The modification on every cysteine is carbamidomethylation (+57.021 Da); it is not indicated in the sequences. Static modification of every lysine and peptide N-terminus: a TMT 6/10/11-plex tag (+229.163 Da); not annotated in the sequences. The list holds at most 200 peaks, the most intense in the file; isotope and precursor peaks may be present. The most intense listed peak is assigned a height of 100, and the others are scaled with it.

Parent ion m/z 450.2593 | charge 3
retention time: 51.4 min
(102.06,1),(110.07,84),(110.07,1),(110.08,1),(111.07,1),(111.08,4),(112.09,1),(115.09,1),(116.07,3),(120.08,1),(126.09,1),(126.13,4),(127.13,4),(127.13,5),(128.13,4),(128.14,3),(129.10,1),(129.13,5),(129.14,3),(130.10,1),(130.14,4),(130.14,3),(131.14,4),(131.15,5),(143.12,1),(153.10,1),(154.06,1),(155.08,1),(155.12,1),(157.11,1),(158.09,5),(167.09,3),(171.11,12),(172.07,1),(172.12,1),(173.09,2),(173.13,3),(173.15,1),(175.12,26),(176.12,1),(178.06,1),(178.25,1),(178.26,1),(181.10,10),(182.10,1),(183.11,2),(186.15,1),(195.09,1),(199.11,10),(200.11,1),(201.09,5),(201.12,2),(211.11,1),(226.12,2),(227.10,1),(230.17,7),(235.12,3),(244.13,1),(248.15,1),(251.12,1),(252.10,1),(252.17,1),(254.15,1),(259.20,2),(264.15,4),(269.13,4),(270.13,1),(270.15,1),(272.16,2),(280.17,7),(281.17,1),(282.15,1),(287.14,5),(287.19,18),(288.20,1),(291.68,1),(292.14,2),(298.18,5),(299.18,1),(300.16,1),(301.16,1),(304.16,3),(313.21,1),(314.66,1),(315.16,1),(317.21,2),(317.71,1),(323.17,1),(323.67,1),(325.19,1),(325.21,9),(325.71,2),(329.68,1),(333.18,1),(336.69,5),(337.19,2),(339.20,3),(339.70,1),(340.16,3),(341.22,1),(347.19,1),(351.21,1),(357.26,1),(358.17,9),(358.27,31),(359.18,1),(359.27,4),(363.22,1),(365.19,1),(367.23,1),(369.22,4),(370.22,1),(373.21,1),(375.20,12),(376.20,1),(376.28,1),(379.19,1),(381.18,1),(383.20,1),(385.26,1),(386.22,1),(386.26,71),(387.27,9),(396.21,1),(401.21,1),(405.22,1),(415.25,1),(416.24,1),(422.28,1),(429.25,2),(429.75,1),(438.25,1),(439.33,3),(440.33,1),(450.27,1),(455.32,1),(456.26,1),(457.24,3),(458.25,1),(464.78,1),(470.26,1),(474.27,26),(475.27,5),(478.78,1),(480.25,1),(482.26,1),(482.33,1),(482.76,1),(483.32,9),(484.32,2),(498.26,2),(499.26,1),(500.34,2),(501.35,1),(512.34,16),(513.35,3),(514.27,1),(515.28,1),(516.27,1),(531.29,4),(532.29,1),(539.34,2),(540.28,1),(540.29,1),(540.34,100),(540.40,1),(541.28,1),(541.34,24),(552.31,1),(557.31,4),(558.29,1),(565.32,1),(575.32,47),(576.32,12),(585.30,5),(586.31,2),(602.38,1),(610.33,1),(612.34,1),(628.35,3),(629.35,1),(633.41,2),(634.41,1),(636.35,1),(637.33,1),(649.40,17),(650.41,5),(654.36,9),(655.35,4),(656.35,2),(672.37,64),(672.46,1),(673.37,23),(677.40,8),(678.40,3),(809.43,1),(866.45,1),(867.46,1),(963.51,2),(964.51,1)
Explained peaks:
102.06 → immonium E
110.07 → immonium H
112.09 → immonium R-NH3
126.13 → tag reporter
127.13 → tag reporter
127.13 → tag reporter
128.13 → tag reporter
128.14 → tag reporter
129.13 → tag reporter
129.14 → tag reporter
130.14 → tag reporter
130.14 → tag reporter
131.14 → tag reporter
131.15 → tag reporter
143.12 → int(VA-CO)
155.08 → int(PG)
157.11 → y1-H2O
158.09 → y1-NH3
167.09 → int(GH-CO)
171.11 → int(VA)
172.12 → int(VA) 13C
173.09 → int(AE-CO)
173.13 → int(TV-CO)
175.12 → y1
176.12 → y1 13C
181.10 → int(PT-H2O)
182.10 → int(PT-H2O) 13C
183.11 → int(TV-H2O)
195.09 → int(GH)
199.11 → int(PT)
200.11 → int(PT) 13C
201.09 → int(AE)
201.12 → int(TV)
230.17 → tag ion
235.12 → int(HP)
254.15 → int(VPG)
259.20 → a1
272.16 → int(TVA)
280.17 → int(PTV-H2O)
281.17 → int(PTV-H2O) 13C
282.15 → int(VAE-H2O)
287.14 → y2-NH3
287.19 → b1
288.20 → b1 13C
292.14 → int(PGH)
298.18 → int(PTV)
299.18 → int(PTV) 13C
300.16 → int(VAE)
301.16 → int(VAE) 13C
304.16 → y2
336.69 → y6(2+)
337.19 → y6(2+) 13C
339.20 → b5(2+)
339.70 → b5(2+) 13C
358.17 → y3-NH3
358.27 → a2
359.18 → y3-NH3 13C
359.27 → a2 13C
369.22 → int(PTVA)
370.22 → int(PTVA) 13C
375.20 → y3
376.20 → y3 13C
386.26 → b2
387.27 → b2 13C
396.21 → y7-H2O(2+)
401.21 → int(TVAE)
405.22 → y7(2+)
429.25 → b7-H2O(2+)
429.75 → b7-H2O(2+) 13C
438.25 → b7(2+)
455.32 → a3
456.26 → y4-H2O
457.24 → y4-NH3
458.25 → y4-NH3 13C
474.27 → y4
475.27 → y4 13C
478.78 → b8-H2O(2+)
482.26 → y9(2+)
482.76 → y9(2+) 13C
483.32 → b3
484.32 → b3 13C
498.26 → int(PTVAE)
499.26 → int(PTVAE) 13C
512.34 → a4
513.35 → a4 13C
540.34 → b4
541.34 → b4 13C
557.31 → y5-H2O
558.29 → y5-NH3
575.32 → y5
576.32 → y5 13C
649.40 → a5
650.41 → a5 13C
654.36 → y6-H2O
655.35 → y6-NH3
656.35 → y6-NH3 13C
672.37 → y6
673.37 → y6 13C
677.40 → b5
678.40 → b5 13C
809.43 → y7
866.45 → y8
867.46 → y8 13C
963.51 → y9
964.51 → y9 13C
Match: GVPGHPTVAER
How sure: high, 99%
Molecular formula: C56[13C]4H98N17[15N]O17; Precursor mass error: +7.3 ppm; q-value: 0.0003; Protein: MazG family protein (Dhaf_0134, B8FZC0); Residues: 89-99; Precursor neutral mass: 1347.756 Da; Order not fixed by the main ion series: none

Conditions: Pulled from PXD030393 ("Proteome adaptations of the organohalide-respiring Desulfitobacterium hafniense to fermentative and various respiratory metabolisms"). Species: Desulfitobacterium hafniense DCB-2. Recorded for this sample: strain: DCB-2; material: cells; extract: OFF-Gel peptide fraction; fraction: 09. Proteins were cut into peptides with trypsin. Instrument used: Orbitrap Fusion Lumos. Fragmentation used: HCD.